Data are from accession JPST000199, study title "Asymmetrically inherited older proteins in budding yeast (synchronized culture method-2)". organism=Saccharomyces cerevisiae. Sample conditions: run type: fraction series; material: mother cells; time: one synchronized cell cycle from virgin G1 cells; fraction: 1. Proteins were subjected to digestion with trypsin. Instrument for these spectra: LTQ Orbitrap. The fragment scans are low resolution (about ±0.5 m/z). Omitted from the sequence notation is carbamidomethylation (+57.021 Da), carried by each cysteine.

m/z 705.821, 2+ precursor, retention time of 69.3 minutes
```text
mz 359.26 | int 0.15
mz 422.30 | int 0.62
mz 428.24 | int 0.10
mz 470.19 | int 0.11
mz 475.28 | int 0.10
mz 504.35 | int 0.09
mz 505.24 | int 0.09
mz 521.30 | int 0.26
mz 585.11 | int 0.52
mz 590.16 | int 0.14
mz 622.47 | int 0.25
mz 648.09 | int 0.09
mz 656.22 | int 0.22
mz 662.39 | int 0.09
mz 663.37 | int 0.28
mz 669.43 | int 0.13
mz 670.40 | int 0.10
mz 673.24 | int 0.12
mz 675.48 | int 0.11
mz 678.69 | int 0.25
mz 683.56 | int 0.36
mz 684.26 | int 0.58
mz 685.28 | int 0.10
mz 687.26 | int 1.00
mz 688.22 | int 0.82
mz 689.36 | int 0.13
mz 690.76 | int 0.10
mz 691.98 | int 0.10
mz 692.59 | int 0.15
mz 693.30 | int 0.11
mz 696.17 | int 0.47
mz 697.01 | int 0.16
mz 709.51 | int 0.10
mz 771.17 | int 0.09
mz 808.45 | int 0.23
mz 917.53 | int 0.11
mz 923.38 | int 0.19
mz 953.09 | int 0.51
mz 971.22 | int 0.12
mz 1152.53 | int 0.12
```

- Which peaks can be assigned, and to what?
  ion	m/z
y3 +FQK	422.30
y4 +V	521.30
y5 +T	622.47
y6 +S	709.51
y7 +V	808.45
y8 +D	923.38
y10 +ND	1152.53
y4-NH3	504.35
b4-H2O	470.19
b5-H2O	585.11
b6-H2O	684.26
b6-H2O isotope	685.28

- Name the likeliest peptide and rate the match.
  EENDDVSTVFQK - confident

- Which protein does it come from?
  Diphthine--ammonia ligase (DPH6, Q12429), residues 588 to 599.

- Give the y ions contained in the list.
  y3, y4, y5, y6, y7, y8 and y10.

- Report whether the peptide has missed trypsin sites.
  None.